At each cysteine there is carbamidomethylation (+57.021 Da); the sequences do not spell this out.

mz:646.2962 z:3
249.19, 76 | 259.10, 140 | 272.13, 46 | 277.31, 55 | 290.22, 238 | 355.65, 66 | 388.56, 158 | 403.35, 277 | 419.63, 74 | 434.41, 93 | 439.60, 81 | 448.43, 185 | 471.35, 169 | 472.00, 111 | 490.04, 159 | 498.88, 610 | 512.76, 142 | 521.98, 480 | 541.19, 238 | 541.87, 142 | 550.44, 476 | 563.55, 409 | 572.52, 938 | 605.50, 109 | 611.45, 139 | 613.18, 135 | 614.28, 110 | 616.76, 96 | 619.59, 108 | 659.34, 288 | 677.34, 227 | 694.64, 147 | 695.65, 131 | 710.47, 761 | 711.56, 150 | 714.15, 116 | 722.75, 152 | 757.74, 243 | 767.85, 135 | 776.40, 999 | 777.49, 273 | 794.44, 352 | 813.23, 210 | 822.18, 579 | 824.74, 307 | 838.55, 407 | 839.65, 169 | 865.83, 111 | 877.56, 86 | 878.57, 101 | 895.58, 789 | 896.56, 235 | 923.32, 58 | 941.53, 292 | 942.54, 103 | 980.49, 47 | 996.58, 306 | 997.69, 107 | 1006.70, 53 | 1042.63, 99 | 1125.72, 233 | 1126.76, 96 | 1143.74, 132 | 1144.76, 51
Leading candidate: [+42.0106]-FSESTTVFTGQCFIDR (moderate, 75%)
Neutral mass: 1935.867 Da
Assigned peaks: 249.19: a2, 272.13: y2-H2O, 277.31: b2, 290.22: y2, 355.65: y5++, 403.35: y3, 448.43: y7++, 471.35: b8++, 498.88: y8++, 521.98: b9++, 550.44: y4, 563.55: y9-H2O++, 572.52: y9++, 605.50: b11-H2O++, 677.34: b6-H2O, 694.64: b12++, 710.47: y5, 711.56: y5 isotope, 714.15: y12-H2O++, 767.85: b13++, 776.40: b7-H2O, 777.49: b7-H2O isotope, 794.44: b7, 822.18: y14-H2O++, 824.74: b14++, 838.55: y6, 839.65: y6 isotope, 877.56: y7-H2O, 895.58: y7, 896.56: y7 isotope, 941.53: b8, 942.54: b8 isotope, 996.58: y8, 997.69: y8 isotope, 1042.63: b9, 1143.74: y9, 1144.76: y9 isotope

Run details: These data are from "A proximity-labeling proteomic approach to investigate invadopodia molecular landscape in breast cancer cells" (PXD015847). Organism(s): Homo sapiens. Digest: trypsin. These spectra were measured on LTQ Orbitrap Velos. Expect fragment mass errors of up to 0.5 m/z.